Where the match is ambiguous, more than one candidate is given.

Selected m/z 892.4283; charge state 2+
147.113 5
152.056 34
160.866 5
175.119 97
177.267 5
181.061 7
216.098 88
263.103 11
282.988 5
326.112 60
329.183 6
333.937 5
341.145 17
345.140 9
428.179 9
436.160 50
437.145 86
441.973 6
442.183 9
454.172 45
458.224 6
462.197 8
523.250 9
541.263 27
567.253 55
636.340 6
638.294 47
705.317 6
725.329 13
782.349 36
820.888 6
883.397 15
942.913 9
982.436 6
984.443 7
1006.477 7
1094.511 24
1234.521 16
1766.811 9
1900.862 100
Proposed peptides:
1. LSQETIQTTGSAIQC[+47.9847]R (good)
Modifications: trioxidation on C15
Calculated monoisotopic mass: 1782.8418 Da
Precursor mass error: +0.1 ppm
Explained intensity: 66%
Cleavages seen: 11 of 15
Neutral mass: 1782.842 Da
Residues the ladder does not order: L1-Q3, T5-Q7
Ions assigned: 175.119 y1 | 326.112 y2 | 454.172 y3 | 567.253 y4 | 638.294 y5 | 725.329 y6 | 782.349 y7 | 883.397 y8 | 984.443 y9 | 329.183 b3 | 458.224 b4 | 436.160 y3-H2O | 437.145 y3-NH3 | 541.263 b5-H2O | 216.098 int SQ | 345.140 int SQE

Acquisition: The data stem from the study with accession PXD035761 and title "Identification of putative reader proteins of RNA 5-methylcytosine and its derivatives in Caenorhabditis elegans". The specimen is from Caenorhabditis elegans. RNA pulldown study to find proteins that read 5-methylcytosine (m5C) and its oxidised derivatives (hm5C, hm5Cm, f5C) in C. elegans. Biotinylated RNA baits carrying modified cytosines in single-strand, double-strand and loop contexts were incubated with whole-worm lysates from gravid adults, with beads-only and unmodified-C baits as controls, in biological triplicate. Proteins were cut into peptides with trypsin. Data acquired on Q Exactive. Multiply charged fragments may be listed at their singly charged m/z, since the data were charge-deconvoluted.